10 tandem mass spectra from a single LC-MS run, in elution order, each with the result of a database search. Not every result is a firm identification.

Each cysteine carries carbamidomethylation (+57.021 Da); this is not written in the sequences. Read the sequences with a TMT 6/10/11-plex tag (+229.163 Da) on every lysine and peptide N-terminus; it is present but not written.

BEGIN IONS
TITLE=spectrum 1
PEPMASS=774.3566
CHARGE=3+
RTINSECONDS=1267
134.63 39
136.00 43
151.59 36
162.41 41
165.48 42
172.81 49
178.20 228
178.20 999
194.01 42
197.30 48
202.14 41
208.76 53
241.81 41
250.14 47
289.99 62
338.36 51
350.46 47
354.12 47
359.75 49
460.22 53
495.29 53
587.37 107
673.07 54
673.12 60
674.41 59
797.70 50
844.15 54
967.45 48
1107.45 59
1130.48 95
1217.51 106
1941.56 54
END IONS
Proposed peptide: not identified

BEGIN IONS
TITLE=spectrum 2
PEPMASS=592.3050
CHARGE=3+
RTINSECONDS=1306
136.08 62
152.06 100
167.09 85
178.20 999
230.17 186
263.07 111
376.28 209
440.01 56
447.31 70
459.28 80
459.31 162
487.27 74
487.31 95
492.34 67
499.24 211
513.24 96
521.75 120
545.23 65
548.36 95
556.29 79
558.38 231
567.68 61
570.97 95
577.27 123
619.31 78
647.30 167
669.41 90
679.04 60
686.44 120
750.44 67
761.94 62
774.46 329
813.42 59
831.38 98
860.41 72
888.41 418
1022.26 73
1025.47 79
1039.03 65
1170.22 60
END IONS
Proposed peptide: EQCPSGHQVM[+15.9949]K (prob. 85%)
Mods: oxidation on M10
Molecular formula: C68[13C]8H125N19[15N]2O23S2
Calculated monoisotopic mass: 1773.8908 Da
Mass error: +1.4 ppm
Matched intensity: 45%
Peaks accounted for:
mz,ion
230.17,tag ion
376.28,y_1
459.28,a_2
459.31,y_2-CH4SO
487.27,b_2
513.24,b_7^2
556.29,y_8-NH3^2
558.38,y_3-CH4SO
570.97,precursor-CH4SO^3
577.27,b_8^2
619.31,a_3
647.30,b_3
686.44,y_4-CH4SO
750.44,y_4
831.38,b_5
860.41,a_6
888.41,b_6
1025.47,b_7

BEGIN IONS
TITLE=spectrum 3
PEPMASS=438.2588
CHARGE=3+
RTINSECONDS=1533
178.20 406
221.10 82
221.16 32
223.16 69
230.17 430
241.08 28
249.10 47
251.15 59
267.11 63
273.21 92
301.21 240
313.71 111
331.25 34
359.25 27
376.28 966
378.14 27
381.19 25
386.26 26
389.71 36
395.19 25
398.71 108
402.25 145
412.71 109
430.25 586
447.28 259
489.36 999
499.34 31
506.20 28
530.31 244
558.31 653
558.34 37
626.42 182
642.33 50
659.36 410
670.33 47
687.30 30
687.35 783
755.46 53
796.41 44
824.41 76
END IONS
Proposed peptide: AEQEHLK (prob. 95%)
Mods: only the fixed ones
Molecular formula: C52[13C]8H99N13[15N]2O17
Calculated monoisotopic mass: 1311.7552 Da
Mass error: -0.5 ppm
Matched intensity: 84%
Peaks accounted for:
mz,ion
223.16,int HL-CO
230.17,tag ion
249.10,int EH-H2O
251.15,int HL
267.11,int EH
273.21,a_1
301.21,b_1
313.71,y_3^2
359.25,y_1-NH3
376.28,y_1
402.25,a_2
412.71,b_5^2
430.25,b_2
489.36,y_2
530.31,a_3
558.31,b_3
626.42,y_3
659.36,a_4
670.33,b_4-NH3
687.35,b_4
755.46,y_4
796.41,a_5
824.41,b_5

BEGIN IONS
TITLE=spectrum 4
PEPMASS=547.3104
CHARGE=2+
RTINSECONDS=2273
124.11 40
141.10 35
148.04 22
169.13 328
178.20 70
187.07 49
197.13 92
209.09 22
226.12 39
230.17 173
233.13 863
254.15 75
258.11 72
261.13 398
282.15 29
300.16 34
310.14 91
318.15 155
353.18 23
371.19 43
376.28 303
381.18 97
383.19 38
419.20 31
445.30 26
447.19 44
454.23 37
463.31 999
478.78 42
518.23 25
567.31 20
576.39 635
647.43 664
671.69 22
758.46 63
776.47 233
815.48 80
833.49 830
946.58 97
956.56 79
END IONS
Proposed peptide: unidentified

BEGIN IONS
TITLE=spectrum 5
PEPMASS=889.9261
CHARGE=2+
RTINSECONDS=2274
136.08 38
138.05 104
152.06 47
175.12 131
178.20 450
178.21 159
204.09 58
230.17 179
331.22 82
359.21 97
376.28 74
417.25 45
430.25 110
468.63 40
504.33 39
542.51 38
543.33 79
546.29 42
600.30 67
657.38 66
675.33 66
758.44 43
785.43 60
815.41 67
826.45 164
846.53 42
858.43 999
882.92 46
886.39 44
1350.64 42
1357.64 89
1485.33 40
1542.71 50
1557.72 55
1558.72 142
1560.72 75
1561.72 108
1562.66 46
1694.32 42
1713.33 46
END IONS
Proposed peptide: EAINQGM[+15.9949]DEELER (prob. 98%)
Mods: oxidation on M7
Molecular formula: C69[13C]4H120N19[15N]O29S
Calculated monoisotopic mass: 1777.8355 Da
Mass error: +1.2 ppm
Matched intensity: 23%
Peaks accounted for:
mz,ion
175.12,y_1
230.17,tag ion
331.22,a_1
359.21,b_1
417.25,y_3
430.25,b_2
543.33,b_3
546.29,y_4
657.38,b_4
675.33,y_5
785.43,b_5

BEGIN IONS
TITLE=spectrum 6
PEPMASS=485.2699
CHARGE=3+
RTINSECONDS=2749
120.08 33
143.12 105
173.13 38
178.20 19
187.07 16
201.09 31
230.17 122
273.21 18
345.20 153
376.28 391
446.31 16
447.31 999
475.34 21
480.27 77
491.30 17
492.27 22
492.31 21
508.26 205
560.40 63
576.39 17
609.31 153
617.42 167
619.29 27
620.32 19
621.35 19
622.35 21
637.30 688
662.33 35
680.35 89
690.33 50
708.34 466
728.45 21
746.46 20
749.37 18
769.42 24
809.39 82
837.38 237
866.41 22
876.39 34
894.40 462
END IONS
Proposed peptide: DYEAEGIAK (prob. 99%)
Mods: only the fixed ones
Molecular formula: C59[13C]8H106N12[15N]2O21
Calculated monoisotopic mass: 1452.7866 Da
Mass error: +0.9 ppm
Matched intensity: 91%
Peaks accounted for:
mz,ion
187.07,int EG
201.09,int EA
230.17,tag ion
345.20,b_1
376.28,y_1
447.31,y_2
480.27,a_2
508.26,b_2
560.40,y_3
609.31,a_3
617.42,y_4
619.29,b_3-H2O
637.30,b_3
680.35,a_4
690.33,b_4-H2O
708.34,b_4
728.45,y_5-H2O
746.46,y_5
809.39,a_5
837.38,b_5
866.41,a_6
876.39,b_6-H2O
894.40,b_6

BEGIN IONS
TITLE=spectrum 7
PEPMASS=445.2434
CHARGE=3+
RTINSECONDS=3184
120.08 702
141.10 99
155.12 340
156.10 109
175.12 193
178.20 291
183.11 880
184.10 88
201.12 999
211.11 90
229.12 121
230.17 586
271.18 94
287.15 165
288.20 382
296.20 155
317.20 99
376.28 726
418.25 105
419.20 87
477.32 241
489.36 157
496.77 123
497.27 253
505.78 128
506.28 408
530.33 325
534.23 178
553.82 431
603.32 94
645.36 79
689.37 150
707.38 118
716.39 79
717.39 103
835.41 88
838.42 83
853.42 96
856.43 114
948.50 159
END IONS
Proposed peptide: unassigned

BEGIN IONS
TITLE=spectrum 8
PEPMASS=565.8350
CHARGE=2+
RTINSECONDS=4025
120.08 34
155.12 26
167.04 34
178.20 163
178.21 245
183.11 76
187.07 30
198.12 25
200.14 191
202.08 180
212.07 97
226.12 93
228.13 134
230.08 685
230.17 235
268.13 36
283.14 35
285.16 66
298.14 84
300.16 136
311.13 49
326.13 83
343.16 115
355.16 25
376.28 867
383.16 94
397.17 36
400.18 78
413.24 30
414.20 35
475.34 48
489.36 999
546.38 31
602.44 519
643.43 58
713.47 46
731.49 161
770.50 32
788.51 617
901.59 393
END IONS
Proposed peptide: no confident match

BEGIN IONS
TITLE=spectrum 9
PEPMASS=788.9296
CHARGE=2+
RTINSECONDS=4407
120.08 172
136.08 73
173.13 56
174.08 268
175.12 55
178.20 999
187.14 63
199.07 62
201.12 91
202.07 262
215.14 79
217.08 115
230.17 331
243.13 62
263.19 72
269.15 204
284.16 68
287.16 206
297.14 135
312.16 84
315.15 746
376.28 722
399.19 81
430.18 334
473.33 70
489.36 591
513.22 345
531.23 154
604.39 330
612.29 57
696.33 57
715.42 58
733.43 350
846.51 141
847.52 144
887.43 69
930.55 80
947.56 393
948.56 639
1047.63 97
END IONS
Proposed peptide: unassigned

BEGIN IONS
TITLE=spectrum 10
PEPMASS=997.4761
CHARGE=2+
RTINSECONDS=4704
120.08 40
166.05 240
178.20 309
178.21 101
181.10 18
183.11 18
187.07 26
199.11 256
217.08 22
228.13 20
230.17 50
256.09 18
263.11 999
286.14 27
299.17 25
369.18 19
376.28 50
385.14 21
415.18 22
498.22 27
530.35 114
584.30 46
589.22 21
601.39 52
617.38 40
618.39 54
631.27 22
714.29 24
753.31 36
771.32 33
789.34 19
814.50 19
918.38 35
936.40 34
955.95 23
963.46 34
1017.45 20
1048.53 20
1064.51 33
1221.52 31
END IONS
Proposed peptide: unidentified

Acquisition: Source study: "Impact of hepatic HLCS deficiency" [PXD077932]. In terms of species, the sample is from Mus musculus. The proteins had been digested by trypsin. Spectra were acquired by HCD fragmentation; the instrument was Orbitrap Fusion Lumos.